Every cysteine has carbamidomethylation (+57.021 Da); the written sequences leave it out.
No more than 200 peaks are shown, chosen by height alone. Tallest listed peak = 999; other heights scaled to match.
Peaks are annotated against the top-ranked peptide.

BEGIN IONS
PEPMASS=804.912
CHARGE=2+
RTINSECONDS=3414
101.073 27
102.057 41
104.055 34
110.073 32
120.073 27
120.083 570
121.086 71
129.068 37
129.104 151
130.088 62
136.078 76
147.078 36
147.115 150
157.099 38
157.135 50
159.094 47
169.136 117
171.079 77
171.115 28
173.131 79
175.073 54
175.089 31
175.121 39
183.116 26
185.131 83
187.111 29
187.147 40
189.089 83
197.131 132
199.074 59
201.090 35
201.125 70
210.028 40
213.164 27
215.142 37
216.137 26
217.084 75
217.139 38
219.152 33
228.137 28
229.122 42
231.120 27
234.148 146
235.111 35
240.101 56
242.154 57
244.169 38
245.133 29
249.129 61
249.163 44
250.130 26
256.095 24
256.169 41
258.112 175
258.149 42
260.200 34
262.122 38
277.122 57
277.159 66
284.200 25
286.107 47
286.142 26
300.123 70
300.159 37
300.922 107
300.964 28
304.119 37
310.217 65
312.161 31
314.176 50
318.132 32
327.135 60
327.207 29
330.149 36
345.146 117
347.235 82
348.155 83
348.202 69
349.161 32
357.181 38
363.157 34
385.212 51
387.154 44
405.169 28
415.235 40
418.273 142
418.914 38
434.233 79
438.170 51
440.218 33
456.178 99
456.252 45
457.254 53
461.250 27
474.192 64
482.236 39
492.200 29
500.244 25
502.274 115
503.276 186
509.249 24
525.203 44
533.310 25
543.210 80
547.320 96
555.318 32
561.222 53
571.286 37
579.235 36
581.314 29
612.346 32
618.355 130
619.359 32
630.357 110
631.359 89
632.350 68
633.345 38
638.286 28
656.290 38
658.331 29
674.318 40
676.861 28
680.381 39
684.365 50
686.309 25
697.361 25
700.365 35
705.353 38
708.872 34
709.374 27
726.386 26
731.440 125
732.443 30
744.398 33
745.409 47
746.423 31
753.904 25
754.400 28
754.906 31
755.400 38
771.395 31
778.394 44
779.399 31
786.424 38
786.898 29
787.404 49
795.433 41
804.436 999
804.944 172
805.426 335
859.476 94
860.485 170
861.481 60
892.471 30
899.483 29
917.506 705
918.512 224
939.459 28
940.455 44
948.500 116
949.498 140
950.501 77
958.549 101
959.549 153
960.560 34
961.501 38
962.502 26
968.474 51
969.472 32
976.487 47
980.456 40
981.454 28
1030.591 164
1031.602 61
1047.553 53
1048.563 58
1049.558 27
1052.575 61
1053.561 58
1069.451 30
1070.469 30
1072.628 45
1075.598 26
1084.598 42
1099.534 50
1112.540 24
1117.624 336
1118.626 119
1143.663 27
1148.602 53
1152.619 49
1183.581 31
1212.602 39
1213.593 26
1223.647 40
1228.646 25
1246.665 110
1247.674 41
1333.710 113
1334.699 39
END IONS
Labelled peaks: y1 147.115, y2 234.148, y3 347.235, y4 418.273, y5 547.320, y6 618.355, y7 731.440, y8 860.485, y9 917.506, y10 1030.591, y11 1117.624, y12 1246.665, y13 1333.710, b2 175.073, b4 363.157, b5 492.200, b6 579.235, y1-H2O 129.104, y1-NH3 130.088, y2-H2O 216.137, y14-H2O++ 708.872, b3-H2O 258.112, b4-H2O 345.146, b5-H2O 474.192, b6-H2O 561.222, a2 147.078, internal SIG 258.149, internal SES-H2O 286.107, internal TSE-H2O 300.123, internal IGE 300.159, internal SES 304.119, internal ELA 314.176, internal TSE 318.132, internal LAEA 385.212, internal STSE 405.169, E immonium 102.057, y6 iso1 619.359, y14-H2O++ iso1 709.374, y7 iso1 732.443, y8 iso1 861.481, y9 iso1 918.512, y10 iso1 1031.602, y11 iso1 1118.626, y12 iso1 1247.674
Proposed peptide: SSTSESIGELAEALSK
How sure: confident
Mods: none
Observed mass: 1607.809 Da

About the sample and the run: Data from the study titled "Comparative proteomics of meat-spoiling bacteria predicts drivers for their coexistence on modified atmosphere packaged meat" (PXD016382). Conditions of this sample: material: bacterial cells; medium: meat simulation medium; time: exponential growth phase. Digestion enzyme: trypsin. Spectra were acquired by HCD fragmentation; the instrument was Q Exactive HF-X.